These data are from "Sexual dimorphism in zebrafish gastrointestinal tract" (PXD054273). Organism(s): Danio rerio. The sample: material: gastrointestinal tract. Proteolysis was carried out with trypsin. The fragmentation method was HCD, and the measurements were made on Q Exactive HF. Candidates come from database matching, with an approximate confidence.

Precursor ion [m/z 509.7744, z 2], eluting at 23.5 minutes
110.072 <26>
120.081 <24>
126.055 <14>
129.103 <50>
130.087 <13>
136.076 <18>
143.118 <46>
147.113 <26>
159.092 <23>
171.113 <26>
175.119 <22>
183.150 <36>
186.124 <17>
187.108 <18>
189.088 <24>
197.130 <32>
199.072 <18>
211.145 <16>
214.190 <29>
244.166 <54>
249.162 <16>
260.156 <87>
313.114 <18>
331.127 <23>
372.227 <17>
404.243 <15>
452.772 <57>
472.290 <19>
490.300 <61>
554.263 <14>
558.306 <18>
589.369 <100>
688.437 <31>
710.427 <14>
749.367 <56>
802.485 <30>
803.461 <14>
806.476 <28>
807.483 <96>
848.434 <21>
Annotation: y(1) +R = 175.12, y(4) +TLT = 490.30, y(5) +V = 589.37, y(6) +V = 688.44, y(7) +N = 802.49, b(3) +DTN = 331.13, y(3)-NH3 = 372.23, y(4)-H2O = 472.29, b(2)-H2O = 199.07, b(3)-H2O = 313.11, a(2) = 189.09
Matches:
- DTNVVTLTR (prob. 90%)
Modifications: none; Chemical formula: C42H75N13O16; Matched intensity: 29%; Bond coverage: 5 of 8